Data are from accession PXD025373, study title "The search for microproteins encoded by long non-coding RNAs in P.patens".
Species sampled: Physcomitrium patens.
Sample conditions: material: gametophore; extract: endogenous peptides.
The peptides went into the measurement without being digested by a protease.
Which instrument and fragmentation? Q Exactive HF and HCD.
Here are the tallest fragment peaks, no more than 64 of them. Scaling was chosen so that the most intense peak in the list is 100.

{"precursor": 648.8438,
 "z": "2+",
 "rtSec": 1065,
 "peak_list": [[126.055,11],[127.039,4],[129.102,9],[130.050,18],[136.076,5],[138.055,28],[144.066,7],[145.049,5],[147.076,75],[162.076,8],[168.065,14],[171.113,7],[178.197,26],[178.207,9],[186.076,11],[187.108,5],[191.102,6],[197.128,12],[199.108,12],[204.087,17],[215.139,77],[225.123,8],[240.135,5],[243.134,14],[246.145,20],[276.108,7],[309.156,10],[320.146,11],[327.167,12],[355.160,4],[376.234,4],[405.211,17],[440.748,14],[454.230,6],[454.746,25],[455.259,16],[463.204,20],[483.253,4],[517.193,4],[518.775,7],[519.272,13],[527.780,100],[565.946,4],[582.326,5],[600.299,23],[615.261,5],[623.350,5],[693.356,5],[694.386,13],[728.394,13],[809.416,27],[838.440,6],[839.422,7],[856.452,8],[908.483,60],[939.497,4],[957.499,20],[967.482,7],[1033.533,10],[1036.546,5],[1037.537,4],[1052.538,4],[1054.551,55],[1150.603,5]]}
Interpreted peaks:
147.076,y1
246.145,y2
600.299,y6
728.394,y7
856.452,y8
957.499,y9
1054.551,y10
527.780,y10++
243.134,b2
1150.603,b11
130.050,y1-NH3
838.440,y8-H2O
839.422,y8-NH3
939.497,y9-H2O
1036.546,y10-H2O
518.775,y10-H2O++
519.272,y10-NH3++
225.123,b2-H2O
1033.533,b10-H2O
215.139,a2
171.113,internal PT-CO
199.108,internal PT
240.135,internal PAA
309.156,internal PTQ-H2O
327.167,internal PTQ
355.160,internal PAAD
454.230,internal PAADV
455.259,internal PTQK
623.350,internal PTQKPA
Best hit: EIPTQKPAADVQ
Probability correct: 0.99
Lower-ranked matches: none found
PTMs: none | Chemical formula: C56H93N15O20 | Calculated monoisotopic mass: 1295.6721 Da | Bonds covered: 7 of 11 | Organism: Physcomitrium patens | Precursor neutral mass: 1295.673 Da | Order not shown by the fragments: E1-I2, P7-D10